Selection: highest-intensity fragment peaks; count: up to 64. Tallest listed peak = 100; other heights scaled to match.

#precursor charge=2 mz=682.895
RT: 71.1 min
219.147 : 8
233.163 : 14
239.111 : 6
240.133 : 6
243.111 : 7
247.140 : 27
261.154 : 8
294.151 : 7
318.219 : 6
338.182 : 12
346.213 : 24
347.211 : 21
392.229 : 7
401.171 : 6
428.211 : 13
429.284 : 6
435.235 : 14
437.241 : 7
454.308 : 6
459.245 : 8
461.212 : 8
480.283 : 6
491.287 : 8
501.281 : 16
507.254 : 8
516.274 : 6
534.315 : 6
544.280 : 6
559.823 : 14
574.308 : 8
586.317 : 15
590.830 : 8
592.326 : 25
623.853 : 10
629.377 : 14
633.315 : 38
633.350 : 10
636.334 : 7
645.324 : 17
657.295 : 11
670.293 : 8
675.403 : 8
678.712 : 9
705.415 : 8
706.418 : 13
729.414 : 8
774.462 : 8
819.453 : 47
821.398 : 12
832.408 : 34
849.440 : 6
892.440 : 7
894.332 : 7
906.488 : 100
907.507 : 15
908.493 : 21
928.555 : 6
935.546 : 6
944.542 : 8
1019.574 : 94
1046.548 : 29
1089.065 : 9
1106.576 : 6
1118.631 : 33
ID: VFVLSNLTSSAVK
Reliability: almost certain, 99%
Formula: C62H105N15O19
Explained intensity: 44%
Cleavages seen: 8 of 12
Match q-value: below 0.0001
Source protein: Glycosidase (SAMN05444388_101741, A0A1M5H8C1)
Marked peaks: y9 at 906.488, y10 at 1019.574, y8 at 819.453, y11 at 1118.631, b2 at 247.140, y6 at 592.326, b3 at 346.213, y10-18(2+) at 501.281, y11(2+) at 559.823, y12(2+) at 633.350, a2 at 219.147, y5 at 491.287, y7 at 705.415, a3 at 318.219

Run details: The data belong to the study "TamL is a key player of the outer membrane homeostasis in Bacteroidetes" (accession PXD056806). Sample organism: Flavobacterium johnsoniae. Sample conditions: medium: CYE medium. The proteins had been digested by trypsin. Tandem mass spectra were obtained on timsTOF Pro.